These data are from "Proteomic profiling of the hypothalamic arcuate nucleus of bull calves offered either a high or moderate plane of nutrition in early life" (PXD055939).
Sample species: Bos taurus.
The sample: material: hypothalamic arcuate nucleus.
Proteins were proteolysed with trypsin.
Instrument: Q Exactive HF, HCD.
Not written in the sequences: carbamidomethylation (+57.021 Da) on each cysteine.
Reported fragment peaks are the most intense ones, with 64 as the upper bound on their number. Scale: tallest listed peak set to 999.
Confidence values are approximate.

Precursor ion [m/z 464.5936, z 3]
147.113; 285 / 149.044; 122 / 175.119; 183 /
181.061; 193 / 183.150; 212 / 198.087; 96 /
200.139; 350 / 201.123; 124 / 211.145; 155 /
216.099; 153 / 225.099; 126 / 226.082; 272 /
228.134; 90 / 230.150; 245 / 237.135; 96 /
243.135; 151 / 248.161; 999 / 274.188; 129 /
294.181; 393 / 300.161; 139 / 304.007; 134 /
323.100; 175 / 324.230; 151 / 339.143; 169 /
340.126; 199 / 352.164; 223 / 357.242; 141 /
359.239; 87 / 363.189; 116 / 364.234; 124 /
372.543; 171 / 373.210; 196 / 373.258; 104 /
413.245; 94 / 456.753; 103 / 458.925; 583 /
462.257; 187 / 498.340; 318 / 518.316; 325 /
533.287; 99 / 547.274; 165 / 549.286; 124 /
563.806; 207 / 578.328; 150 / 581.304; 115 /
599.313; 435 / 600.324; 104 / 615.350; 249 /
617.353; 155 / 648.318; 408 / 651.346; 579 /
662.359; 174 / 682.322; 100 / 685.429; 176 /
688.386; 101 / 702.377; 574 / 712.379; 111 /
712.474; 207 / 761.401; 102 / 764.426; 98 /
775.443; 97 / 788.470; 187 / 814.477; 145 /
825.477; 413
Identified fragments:
248.161	y2
458.925	precursor-17^3
599.313	y5
825.477	y7
518.316	y9^2
147.113	y1
226.082	b2-17
230.150	y2-18
352.164	int. HVD
183.150	int. PL-28
563.806	b10-18^2
340.126	b3-17
462.257	y4
662.359	b6-18
339.143	b3-18
211.145	int. PL
324.230	int. PLL
300.161	y5^2
225.099	b2-18
549.286	b5-18
364.234	int. LIH
363.189	y3
581.304	y5-18
456.753	b8-18^2
775.443	b7-18
237.135	int. HV
413.245	y7^2
Interpretation: QNNPLLIHVDTK, 99%
Molecular formula: C61H102N18O19
Monoisotopic mass: 1390.7569 Da
Error: +1.5 ppm
Source protein: Prolyl endopeptidase (PREP, Q9XTA2)
Position in protein: 666-677
Species: Bos taurus
Neutral mass: 1390.759 Da
Residues the ladder does not order: Q1-N3, P4-L5